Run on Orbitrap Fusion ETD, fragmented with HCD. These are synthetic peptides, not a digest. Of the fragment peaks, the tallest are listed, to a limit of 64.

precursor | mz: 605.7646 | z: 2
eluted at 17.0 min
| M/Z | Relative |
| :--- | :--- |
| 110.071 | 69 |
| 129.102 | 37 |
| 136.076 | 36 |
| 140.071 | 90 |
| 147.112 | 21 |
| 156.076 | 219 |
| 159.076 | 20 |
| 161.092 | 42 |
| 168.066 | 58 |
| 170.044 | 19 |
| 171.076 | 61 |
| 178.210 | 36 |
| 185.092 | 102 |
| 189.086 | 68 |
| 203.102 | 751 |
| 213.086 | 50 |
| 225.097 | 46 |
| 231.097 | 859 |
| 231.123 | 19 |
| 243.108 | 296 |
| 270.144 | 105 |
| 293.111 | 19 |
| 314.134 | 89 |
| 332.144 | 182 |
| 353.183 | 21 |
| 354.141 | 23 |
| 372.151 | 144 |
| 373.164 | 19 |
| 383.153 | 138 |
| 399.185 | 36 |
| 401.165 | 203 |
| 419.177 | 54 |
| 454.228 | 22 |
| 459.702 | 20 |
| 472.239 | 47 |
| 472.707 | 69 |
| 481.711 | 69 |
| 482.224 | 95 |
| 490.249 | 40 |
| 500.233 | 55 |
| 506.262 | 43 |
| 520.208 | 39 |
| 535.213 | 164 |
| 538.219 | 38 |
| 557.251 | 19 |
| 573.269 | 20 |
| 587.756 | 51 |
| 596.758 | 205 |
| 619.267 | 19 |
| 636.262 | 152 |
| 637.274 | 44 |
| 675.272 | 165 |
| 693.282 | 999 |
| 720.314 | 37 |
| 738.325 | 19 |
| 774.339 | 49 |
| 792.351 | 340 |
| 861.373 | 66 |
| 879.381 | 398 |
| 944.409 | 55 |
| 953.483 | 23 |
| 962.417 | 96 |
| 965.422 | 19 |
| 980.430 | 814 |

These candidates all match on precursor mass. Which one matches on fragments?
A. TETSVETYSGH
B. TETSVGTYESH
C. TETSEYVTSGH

B; TETSVGTYESH.

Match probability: 99%
Peak assignments: y1 156.08, y2 243.11, y3 372.15, y4 535.21, y5 636.26, y6 693.28, y7 792.35, y8 879.38, y9 980.43, b2 231.10, b3 332.14, b4 419.18, y2-H2O 225.10, y3-H2O 354.14, y6-H2O 675.27, y7-H2O 774.34, y8-H2O 861.37, y9-H2O 962.42, y9-H2O 2+ 481.71, b2-H2O 213.09, b3-H2O 314.13, b4-H2O 401.17, b5-H2O 500.23, b6-H2O 557.25, a2 203.10, precursor-H2O 2+ 596.76, GT internal 159.08, TS-CO internal 161.09, TS-H2O internal 171.08, TS internal 189.09, YE internal 293.11, H immonium 110.07, Y immonium 136.08, y5 iso1 637.27